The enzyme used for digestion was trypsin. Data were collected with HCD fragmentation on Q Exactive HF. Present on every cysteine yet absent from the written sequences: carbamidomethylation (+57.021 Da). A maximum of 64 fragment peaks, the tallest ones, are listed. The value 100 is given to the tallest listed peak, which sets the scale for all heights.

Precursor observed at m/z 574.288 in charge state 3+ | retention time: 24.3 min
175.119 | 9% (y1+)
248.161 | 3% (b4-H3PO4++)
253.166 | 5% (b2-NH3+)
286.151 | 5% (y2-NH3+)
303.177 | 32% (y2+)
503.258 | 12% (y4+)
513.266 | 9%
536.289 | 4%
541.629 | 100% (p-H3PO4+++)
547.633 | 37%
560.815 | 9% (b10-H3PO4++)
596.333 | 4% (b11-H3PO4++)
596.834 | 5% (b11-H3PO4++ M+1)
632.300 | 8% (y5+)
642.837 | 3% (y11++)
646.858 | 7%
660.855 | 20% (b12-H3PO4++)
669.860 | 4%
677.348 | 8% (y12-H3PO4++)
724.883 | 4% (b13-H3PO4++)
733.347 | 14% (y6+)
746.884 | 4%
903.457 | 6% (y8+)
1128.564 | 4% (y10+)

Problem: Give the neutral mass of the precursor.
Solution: 1719.842 Da, obtained as 3 × (m/z − 1.00728).

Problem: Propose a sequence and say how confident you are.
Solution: LRS(+79.97)RPQGLTEAEQR
Match confidence: very high, 99%

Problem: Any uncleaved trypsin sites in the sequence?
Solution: 1 found, after R2.

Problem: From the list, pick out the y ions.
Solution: y1, y2, y4, y5, y6, y8, y10 and y11.

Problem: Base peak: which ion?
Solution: The ion at m/z 541.629 is p-H3PO4+++, corresponding to the whole peptide after loss of phosphoric acid.